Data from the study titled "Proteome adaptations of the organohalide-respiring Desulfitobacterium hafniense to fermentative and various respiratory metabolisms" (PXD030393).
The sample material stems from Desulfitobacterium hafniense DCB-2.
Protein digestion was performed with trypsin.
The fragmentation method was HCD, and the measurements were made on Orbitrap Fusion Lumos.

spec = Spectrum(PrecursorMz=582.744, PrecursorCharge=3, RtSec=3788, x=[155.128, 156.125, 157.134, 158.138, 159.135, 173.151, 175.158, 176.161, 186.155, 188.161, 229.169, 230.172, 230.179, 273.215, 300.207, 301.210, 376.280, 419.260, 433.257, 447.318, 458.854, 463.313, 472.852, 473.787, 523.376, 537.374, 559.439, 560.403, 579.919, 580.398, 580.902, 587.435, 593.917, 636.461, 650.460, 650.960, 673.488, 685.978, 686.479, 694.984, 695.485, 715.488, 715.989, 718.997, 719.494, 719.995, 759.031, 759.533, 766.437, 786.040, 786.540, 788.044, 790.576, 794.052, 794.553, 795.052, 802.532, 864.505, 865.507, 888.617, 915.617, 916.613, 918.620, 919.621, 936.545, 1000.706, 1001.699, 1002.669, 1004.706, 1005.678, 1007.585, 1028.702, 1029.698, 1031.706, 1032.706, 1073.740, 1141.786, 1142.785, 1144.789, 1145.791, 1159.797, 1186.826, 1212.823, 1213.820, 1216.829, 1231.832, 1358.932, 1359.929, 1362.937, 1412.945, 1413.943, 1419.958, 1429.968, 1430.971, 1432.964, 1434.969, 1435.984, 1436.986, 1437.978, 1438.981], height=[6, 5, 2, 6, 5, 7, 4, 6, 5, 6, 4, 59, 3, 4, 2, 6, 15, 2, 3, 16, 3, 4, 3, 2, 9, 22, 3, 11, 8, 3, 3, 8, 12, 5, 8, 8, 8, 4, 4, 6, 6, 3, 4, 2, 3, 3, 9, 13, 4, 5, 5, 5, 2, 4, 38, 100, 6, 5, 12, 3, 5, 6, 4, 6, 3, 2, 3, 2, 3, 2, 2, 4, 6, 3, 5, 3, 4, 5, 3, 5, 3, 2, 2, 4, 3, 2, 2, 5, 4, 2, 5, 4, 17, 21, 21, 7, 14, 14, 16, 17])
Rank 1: [TMT6plex]-K[TMT6plex]K[TMT6plex]EIIAK[TMT6plex]
Probability correct: 0.99
Mods: a TMT 6/10/11-plex tag on the N-terminus, a TMT 6/10/11-plex tag on K1, a TMT 6/10/11-plex tag on K2 and a TMT 6/10/11-plex tag on K7; Theoretical neutral mass: 1745.1950 Da; Explained intensity: 27%; Bonds covered: 6 of 6; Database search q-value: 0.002; Protein: Small ribosomal subunit protein uS15 (rpsO, Q24UJ1); Location: 7-13; Organism: Desulfitobacterium hafniense; Observed mass: 1745.210 Da
Fragment ions: intact tag (230.172), y_1 (376.280), y_2 (447.318), b_2^2+ (472.852), b_3^2+ (537.374), a_1 (559.439), y_3 (560.403), y_6^2+ (580.398), y_6^2+ 13C (580.902), b_1 (587.435), b_4^2+ (593.917), b_5^2+ (650.460), b_5^2+ 13C (650.960), y_4 (673.488), b_6^2+ (685.978), b_6^2+ 13C (686.479), y_5 (802.532), b_3 (1073.740), y_6-18 (1141.786), y_6-18 13C (1142.785), y_6 (1159.797), b_4 (1186.826)